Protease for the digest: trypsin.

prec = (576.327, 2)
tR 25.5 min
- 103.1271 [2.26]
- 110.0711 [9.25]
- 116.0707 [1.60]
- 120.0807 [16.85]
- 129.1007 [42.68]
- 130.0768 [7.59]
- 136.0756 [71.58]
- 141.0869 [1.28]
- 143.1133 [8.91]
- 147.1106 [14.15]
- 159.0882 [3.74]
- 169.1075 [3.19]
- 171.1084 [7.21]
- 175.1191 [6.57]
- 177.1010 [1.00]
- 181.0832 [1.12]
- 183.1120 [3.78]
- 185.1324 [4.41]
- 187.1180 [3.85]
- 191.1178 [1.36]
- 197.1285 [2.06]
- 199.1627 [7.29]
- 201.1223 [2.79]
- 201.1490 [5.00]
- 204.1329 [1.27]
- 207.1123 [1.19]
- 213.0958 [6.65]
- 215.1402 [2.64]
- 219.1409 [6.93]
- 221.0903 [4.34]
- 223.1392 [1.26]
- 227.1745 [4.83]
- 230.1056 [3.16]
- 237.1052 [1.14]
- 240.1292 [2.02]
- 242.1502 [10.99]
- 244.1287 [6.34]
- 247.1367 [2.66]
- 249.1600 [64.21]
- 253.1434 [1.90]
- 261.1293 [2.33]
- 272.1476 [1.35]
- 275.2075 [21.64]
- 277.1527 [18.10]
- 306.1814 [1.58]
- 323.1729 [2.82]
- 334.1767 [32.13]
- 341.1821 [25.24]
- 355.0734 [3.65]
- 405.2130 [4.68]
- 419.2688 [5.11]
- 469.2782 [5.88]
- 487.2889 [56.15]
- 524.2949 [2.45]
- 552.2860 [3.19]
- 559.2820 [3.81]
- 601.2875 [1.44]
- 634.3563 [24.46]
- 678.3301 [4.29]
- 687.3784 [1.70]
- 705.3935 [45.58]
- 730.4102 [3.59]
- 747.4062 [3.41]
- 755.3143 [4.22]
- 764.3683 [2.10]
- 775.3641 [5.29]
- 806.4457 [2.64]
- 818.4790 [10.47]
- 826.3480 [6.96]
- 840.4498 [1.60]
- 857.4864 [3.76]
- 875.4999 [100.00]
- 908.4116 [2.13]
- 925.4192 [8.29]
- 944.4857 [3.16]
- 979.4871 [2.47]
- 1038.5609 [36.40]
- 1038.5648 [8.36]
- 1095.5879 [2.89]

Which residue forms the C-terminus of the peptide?
The residue is lysine (K).

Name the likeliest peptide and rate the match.
IYGIAFPDKK
Estimated confidence: 0.99
Also possible: none

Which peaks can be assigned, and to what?
imm. F = 120.0807, y1-H2O = 129.1007, imm. Y = 136.0756, y1 = 147.1106, int(YG) = 221.0903, int(GIA) = 242.1502, int(DK) = 244.1287, a2 = 249.1600, y2 = 275.2075, b2 = 277.1527, a3 = 306.1814, b3 = 334.1767, int(PDK) = 341.1821, int(YGIA) = 405.2130, y4-H2O = 469.2782, y4 = 487.2889, y5 = 634.3563, y6-H2O = 687.3784, y6 = 705.3935, y7 = 818.4790, y8-H2O = 857.4864, y8 = 875.4999, y9 = 1038.5609